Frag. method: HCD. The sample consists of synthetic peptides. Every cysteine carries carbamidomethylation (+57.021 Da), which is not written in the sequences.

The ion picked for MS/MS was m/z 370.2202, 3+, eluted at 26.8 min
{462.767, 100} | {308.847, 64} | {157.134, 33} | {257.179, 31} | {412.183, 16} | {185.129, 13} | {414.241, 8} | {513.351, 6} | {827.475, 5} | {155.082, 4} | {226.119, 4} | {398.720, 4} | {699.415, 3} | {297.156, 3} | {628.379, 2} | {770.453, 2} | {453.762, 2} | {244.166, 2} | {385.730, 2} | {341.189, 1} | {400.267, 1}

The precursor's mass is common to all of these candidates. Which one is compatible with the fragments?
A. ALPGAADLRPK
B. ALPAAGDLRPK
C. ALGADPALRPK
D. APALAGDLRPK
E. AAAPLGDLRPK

It's A: ALPGAADLRPK. Matched b and y fragment ions: 12 for A, 9 for B, 6 for C, 5 for D and 5 for E.

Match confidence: high
What each peak is:
internal PG 155.082
a2 157.134
b2 185.129
internal PGA 226.119
y2 244.166
y4^2+ 257.179
internal PGAA 297.156
y9^3+ 308.847
y7^2+ 385.730
y3 400.267
internal PGAAD 412.183
y8^2+ 414.241
y9-H2O^2+ 453.762
y9^2+ 462.767
y4 513.351
y5 628.379
y6 699.415
y7 770.453
y8 827.475